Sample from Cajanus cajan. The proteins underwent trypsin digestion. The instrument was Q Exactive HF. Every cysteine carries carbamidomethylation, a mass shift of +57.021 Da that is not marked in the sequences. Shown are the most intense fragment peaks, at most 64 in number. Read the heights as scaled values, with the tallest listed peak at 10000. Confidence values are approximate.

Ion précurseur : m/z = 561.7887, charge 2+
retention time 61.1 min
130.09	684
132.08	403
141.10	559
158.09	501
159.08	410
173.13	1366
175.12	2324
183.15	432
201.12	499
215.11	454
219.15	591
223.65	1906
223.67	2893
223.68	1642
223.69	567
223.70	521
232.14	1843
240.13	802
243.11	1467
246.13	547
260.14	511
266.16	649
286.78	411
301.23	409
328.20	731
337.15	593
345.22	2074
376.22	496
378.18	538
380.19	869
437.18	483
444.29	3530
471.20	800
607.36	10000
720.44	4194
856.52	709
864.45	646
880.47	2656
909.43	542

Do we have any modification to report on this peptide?
The answer is no.

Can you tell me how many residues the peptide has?
10 residues in total.

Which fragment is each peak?
158.09 is y1-NH3; 175.12 is y1; 215.11 is a3; 232.14 is y2; 243.11 is b3; 328.20 is y3-NH3; 345.22 is y3; 376.22 is internal LYV; 437.18 is internal CLY; 444.29 is y4; 607.36 is y5; 720.44 is y6; 880.47 is y7

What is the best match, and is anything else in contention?
AGNCLYVLGR
Estimated confidence: confident, 99%

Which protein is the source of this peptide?
TPR repeat-containing protein At1g05150 family (KK1_002813, A0A151SP00), residues 243 to 252.